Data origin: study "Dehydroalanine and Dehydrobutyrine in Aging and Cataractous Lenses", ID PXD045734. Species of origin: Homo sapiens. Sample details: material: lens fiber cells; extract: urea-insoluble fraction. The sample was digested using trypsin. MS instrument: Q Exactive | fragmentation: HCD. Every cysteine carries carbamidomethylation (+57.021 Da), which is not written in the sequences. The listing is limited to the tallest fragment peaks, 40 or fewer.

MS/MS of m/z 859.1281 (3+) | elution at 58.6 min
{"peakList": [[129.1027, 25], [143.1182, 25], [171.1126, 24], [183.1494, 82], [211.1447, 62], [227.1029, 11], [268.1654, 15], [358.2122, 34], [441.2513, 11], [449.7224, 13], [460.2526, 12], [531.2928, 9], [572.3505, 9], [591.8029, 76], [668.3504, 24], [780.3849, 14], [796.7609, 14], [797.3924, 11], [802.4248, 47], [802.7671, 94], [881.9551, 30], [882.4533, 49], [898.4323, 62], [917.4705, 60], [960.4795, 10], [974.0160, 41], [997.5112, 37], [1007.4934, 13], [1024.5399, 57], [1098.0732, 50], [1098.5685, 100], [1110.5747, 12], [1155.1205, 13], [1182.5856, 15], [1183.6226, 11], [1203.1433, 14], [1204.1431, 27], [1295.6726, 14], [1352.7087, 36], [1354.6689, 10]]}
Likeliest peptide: VAPLFTLASITTDIIVTEHANQAK and a sodium ion in place of a proton (+21.982 Da), position not fixed by the fragments
Assignment confidence: fairly high, 90%
Other candidates: none
Source protein: Ceramide kinase (CERK, Q8TCT0); Protein positions: 154-177; Species: Homo sapiens; Observed mass: 2574.362 Da
Fragment assignments:
  129.1027 y1-H2O
  143.1182 a2
  171.1126 b2
  183.1494 PL-CO internal
  211.1447 PL internal
  268.1654 b3
  358.2122 PLF internal
  449.7224 y8++
  460.2526 y4
  531.2928 y5
  668.3504 y6
  797.3924 y7
  802.4248 y22+++
  881.9551 y16++
  882.4533 y16++ iso1
  898.4323 y8
  917.4705 y17++
  974.0160 y18++
  997.5112 y9
  1024.5399 y19++
  1098.0732 y20++
  1098.5685 y20++ iso1
  1203.1433 y22++
  1352.7087 b13